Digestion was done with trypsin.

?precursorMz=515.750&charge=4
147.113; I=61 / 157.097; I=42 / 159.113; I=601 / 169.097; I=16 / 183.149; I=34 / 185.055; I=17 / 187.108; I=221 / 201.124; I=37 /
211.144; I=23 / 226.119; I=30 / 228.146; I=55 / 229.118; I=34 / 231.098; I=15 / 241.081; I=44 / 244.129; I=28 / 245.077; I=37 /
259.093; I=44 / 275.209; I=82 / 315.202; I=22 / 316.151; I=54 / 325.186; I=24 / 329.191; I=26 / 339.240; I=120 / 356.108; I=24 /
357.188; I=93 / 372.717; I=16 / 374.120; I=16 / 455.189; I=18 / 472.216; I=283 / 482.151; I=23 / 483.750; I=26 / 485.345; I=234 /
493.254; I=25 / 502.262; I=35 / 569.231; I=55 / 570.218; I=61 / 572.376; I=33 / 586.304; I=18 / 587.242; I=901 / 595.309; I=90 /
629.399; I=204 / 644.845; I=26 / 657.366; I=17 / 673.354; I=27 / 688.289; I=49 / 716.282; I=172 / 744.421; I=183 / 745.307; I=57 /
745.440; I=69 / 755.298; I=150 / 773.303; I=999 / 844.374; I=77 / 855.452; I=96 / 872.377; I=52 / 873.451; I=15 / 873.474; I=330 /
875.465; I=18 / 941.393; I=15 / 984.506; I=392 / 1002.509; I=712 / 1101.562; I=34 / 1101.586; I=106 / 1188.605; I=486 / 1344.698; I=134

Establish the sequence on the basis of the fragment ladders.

The precursor, m/z 515.750 with charge state 4+, has neutral mass 2058.971 Da.

The y-ion series, read from the C-terminus, with a start of 19.018 (water plus a proton):
y1 147.113: +128.095 = K
y2 275.209: +128.096 = K
y4 485.345: +210.136 = a gap (could be L/I + P, in either order)
y5 572.376: +87.031 = S
y6 629.399: +57.023 = G
y7 744.421: +115.022 = D
y8 873.474: +129.053 = E
y9 1002.509: +129.035 = E
y10 1101.586: +99.077 = V
y11 1188.605: +87.019 = S
y? 1344.698: +156.093 = a gap (could be R, or G + V, in either order)
Step from the final y ion to the whole peptide (MH+): 715.28 = an open gap

b series, read from the N-terminus, beginning at a proton (1.007):
b2 228.146: +227.139 = a gap (could be A + R, or L/I + N, or Q + V, in either order)
b3 357.188: +129.042 = E
b4 472.216: +115.028 = D
b5 587.242: +115.026 = D
b6 716.282: +129.040 = E
b7 773.303: +57.021 = G
b8 872.377: +99.074 = V

Putting the steps together: (227.139 Da)EDDEGVSVEEDGS(210.136 Da)KK. This is not a full sequence.

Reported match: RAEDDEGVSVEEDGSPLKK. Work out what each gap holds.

227.139 Da is RA, whose residues add up to 227.138.
210.136 Da is PL, whose residues add up to 210.137.
The peptide's calculated mass is 2058.971 Da.

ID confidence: confident, 99%
Interpreted peaks: 147.113 [y1] | 157.097 [int. GV] | 159.113 [int. VS-28] | 169.097 [int. VS-18] | 183.149 [int. PL-28] | 187.108 [int. VS] | 201.124 [int. VE-28] | 211.144 [int. PL] | 226.119 [int. GVS-18] | 228.146 [b2] | 229.118 [int. VE] | 231.098 [int. EE-28] | 241.081 [int. EE-18] | 244.129 [int. GVS] | 245.077 [int. ED] | 259.093 [int. EE] | 275.209 [y2] | 315.202 [y6^2] | 316.151 [int. SVE] | 329.191 [a3] | 339.240 [int. PLK] | 356.108 [int. EED-18] | 357.188 [b3] | 372.717 [y7^2] | 374.120 [int. EED] | 455.189 [b4-17] | 472.216 [b4] | 485.345 [y4] | 493.254 [y9-17^2] | 569.231 [b5-18] | 570.218 [b5-17] | 572.376 [y5] | 586.304 [y11-17^2] | 587.242 [b5] | 629.399 [y6] | 688.289 [a6] | 716.282 [b6] | 744.421 [y7] | 745.307 [a7] | 755.298 [b7-18] | 773.303 [b7] | 844.374 [a8] | 855.452 [y8-18] | 872.377 [b8] | 873.474 [y8] | 941.393 [b9-18] | 984.506 [y9-18] | 1002.509 [y9] | 1101.586 [y10] | 1188.605 [y11] | 1344.698 [y13]